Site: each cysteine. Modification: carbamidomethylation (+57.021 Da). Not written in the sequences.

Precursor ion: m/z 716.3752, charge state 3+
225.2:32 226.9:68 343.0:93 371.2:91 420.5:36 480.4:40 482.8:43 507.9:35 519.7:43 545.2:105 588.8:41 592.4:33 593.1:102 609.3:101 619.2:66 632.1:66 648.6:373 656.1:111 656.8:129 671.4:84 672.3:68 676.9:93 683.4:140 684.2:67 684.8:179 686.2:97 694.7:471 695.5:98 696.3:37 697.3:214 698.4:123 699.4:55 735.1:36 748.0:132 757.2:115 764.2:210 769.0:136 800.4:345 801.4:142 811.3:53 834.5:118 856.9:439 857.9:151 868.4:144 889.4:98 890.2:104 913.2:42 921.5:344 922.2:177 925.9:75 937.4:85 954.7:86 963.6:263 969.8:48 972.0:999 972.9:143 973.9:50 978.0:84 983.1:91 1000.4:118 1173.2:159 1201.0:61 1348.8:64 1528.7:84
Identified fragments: y4 = 480.4 | b9 2+ = 482.8 | y10 2+ = 592.4 | y5 = 593.1 | y17 3+ = 648.6 | y11 2+ = 656.8 | y13-H2O 2+ = 748.0 | y13 2+ = 757.2 | b14-H2O 2+ = 769.0 | y14 2+ = 800.4 | b15 2+ = 834.5 | y15 2+ = 856.9 | y16 2+ = 921.5 | y17 2+ = 972.0
Candidate peptides:
- GM(ox)TELSAEERLLHAIFGEK (prob. 90%)
Modifications: oxidation on M2; Molecular formula: C93H151N25O31S; Intensity explained: 39%; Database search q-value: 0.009; From protein: DNA-directed RNA polymerase subunit beta (rpoB, A0A2T5IJE2); Location: 846-864; Protein's organism: Trichococcus patagoniensis; Measured neutral mass: 2146.104 Da; Order not shown by the fragments: G1-M2, A7-E8, R10-A14, F16-K19

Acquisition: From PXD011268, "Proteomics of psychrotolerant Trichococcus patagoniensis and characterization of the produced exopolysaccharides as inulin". The sample was obtained from Trichococcus patagoniensis. The sample: strain: DSM 18806T; material: cells; treatment: growth at 0 °C; extract: French press lysate, in-gel tryptic digest; fraction: gel slice b. Protein digestion was performed with trypsin. Acquisition: CID on LTQ Orbitrap. Fragment tolerance: 0.5 m/z.